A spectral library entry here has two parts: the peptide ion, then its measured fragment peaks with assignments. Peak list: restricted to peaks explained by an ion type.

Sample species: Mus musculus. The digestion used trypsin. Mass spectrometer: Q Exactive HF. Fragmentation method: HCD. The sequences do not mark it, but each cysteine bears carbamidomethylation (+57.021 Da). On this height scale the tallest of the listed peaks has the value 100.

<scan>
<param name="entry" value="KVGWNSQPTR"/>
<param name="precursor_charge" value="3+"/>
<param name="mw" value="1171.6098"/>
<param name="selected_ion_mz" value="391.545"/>
<mz>112.087 158.093 159.092 175.119 259.140 276.167 355.209 356.193 373.220 471.271 484.252 568.289 585.314 588.312 672.348</mz>
<RelativeIntensity>8 19 13 92 11 13 9 7 100 5 13 10 7 5 7</RelativeIntensity>
<ion>"immonium R-17" "y1-17" "immonium W" "y1" "y2-17" "y2" "y3-18" "y3-17" "y3" "b4" "y4-17" "b5-17" "b5" "y5" "b6"</ion>
</scan>
Match confidence: 0.99

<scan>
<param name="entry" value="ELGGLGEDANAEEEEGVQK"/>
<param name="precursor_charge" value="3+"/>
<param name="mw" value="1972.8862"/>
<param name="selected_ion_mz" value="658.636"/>
<mz>129.102 130.087 147.113 215.139 225.124 228.134 257.161 258.145 275.172 286.140 302.098 339.166 431.261 560.305 689.346 771.352 818.389 947.431 1018.467</mz>
<RelativeIntensity>100 42 42 26 27 12 17 27 23 18 9 31 28 10 22 10 19 15 10</RelativeIntensity>
<ion>"y1-18" "y1-17" "y1" "a2" "b2-18" "internal LGG" "y2-18" "y2-17" "y2" "internal EGV" "internal GED" "b4-18" "y4" "y5" "y6" "b8" "y7" "y8" "y9"</ion>
</scan>
Match confidence: 0.99